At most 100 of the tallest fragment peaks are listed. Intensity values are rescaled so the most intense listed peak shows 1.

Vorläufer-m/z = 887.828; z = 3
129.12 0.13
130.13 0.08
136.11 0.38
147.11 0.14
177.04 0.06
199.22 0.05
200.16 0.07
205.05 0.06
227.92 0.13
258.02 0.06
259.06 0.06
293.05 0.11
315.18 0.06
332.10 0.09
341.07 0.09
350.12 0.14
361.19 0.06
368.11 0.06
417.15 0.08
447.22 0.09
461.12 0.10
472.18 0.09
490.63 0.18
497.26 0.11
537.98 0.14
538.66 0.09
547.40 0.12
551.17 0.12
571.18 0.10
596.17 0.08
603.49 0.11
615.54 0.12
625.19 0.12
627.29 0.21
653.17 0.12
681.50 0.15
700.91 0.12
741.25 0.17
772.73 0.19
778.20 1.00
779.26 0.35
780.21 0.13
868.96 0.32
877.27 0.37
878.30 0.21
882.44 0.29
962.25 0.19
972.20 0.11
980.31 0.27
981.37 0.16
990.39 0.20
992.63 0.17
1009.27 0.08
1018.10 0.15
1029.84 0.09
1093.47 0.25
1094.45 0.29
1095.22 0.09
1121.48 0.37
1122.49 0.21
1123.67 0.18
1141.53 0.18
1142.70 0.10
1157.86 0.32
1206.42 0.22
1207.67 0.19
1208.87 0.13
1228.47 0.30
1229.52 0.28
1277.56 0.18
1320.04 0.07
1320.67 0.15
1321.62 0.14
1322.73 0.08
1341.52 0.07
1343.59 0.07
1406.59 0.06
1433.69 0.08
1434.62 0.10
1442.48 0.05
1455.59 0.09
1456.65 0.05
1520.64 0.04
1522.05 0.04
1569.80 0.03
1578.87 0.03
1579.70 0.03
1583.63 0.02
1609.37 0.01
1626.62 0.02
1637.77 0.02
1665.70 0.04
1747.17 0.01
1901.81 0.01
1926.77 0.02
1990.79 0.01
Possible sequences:
1. (+42.01)-AAPLRQDVSLLNISGSQKNPLGNVK, probability 99%
Mods: acetylation on the N-terminus
Theoretical neutral mass: 2660.4610 Da
Explained intensity: 30%
Neutral mass: 2660.462 Da
Residues whose order the peaks leave open: A1-R5, Q6-V8, G15-K18, P20-L21, G22-V24
Peak labels:
* 147.11 = y1
* 417.15 = y4
* 447.22 = b8^2+
* 490.63 = b9^2+
* 547.40 = b10^2+
* 551.17 = b5
* 571.18 = y11^2+
* 627.29 = y6
* 741.25 = y7
* 962.25 = b9-H2O
* 980.31 = b9
* 981.37 = b9 iso1
* 1018.10 = b19^2+
* 1093.47 = b10
* 1141.53 = y11
* 1142.70 = y11 iso1
* 1206.42 = b11
* 1228.47 = y12
* 1229.52 = y12 iso1
* 1320.67 = b12
* 1321.62 = b12 iso1
* 1341.52 = y13
* 1433.69 = b13
* 1455.59 = y14
* 1456.65 = y14 iso1
* 1520.64 = b14

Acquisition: Taxonomy: Xenopus laevis. Sample conditions: material: egg extract; extract: biotinylated H3.3 N-terminal tail peptide pull-down, streptavidin beads. The protease used was trypsin. Which instrument and fragmentation? Orbitrap Fusion and HCD. Fragment m/z values are accurate only to about 0.5.